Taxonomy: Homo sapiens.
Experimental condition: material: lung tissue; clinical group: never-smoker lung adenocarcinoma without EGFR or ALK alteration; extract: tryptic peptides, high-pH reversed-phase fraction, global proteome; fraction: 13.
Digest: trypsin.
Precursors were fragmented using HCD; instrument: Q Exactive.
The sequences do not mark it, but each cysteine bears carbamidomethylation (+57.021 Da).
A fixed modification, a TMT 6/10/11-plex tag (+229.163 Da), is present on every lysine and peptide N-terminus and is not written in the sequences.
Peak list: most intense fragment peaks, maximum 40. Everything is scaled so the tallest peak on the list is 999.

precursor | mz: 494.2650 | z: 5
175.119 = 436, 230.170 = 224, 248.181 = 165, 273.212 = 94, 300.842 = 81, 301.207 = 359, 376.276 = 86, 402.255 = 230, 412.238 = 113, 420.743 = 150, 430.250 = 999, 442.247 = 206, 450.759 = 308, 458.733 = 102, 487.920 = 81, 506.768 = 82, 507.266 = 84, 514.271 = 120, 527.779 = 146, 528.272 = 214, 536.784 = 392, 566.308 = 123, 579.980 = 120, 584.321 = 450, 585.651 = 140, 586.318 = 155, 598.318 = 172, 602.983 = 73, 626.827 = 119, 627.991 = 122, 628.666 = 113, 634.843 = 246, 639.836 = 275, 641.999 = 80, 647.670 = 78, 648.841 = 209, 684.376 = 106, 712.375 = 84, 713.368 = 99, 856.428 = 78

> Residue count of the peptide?
Peptide length = 22 residues.

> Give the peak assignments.
175.119  y1
230.170  cleaved tag
273.212  a1
300.842  y8^3
301.207  b1
402.255  y3
412.238  b2-H2O
430.250  b2
442.247  y8-NH3^2
450.759  y8^2
514.271  b8^2
527.779  y10-H2O^2
528.272  y10-NH3^2
536.784  y10^2
566.308  b4-H2O
584.321  b4
585.651  y17^3
586.318  y11^2
598.318  b10^2
628.666  y18^3
639.836  b11-H2O^2
647.670  y19^3
648.841  b11^2
712.375  y14-NH3^2
713.368  b5

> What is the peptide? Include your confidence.
AEPGEGTRPATVGDSSARPARR, probability 0.99

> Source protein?
Death-inducer obliterator 1 (DIDO1, Q9BTC0), residues 1636 to 1657.